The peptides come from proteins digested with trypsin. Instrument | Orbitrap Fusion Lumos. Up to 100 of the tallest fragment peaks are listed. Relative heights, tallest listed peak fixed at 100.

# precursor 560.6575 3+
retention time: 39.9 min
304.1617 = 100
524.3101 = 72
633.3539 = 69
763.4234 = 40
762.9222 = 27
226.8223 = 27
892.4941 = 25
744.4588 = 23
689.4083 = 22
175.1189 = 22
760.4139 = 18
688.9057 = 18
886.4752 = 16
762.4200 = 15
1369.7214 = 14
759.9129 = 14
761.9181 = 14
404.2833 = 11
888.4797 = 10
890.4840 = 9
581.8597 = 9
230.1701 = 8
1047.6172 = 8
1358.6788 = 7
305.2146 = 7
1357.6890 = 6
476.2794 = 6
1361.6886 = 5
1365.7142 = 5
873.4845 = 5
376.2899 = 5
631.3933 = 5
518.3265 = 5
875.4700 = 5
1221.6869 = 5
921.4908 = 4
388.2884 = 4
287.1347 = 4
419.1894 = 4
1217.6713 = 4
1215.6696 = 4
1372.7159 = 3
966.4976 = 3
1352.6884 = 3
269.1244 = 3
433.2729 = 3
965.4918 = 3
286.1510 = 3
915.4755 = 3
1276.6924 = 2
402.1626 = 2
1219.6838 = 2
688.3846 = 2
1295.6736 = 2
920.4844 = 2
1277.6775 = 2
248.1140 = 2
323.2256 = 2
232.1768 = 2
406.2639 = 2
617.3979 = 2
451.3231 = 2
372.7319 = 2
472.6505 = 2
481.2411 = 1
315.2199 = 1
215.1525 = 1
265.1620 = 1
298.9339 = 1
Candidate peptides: {"[TMTpro]-VNDPK[TMTpro]VDER": "99%"}
PTMs: a TMTpro tag on the N-terminus and a TMTpro tag on K5
Theoretical neutral mass: 1678.9499 Da
Error: +0.4 ppm
Share of listed intensity explained: 53%
Cleavages seen: 7 of 8
Observed mass: 1678.951 Da
Peak identities:
m/z 304.1617: y2
m/z 524.3101: y6++
m/z 633.3539: b3
m/z 744.4588: int(DPK[TMTpro]V)
m/z 689.4083: b7++ iso1
m/z 175.1189: y1
m/z 688.9057: b7++
m/z 404.2833: b1
m/z 581.8597: b5++
m/z 1047.6172: y6
m/z 305.2146: cleaved tag
m/z 376.2899: a1
m/z 631.3933: b6++
m/z 518.3265: b2
m/z 287.1347: y2-NH3
m/z 419.1894: y3
m/z 286.1510: y2-H2O
m/z 1276.6924: y8
m/z 402.1626: y3-NH3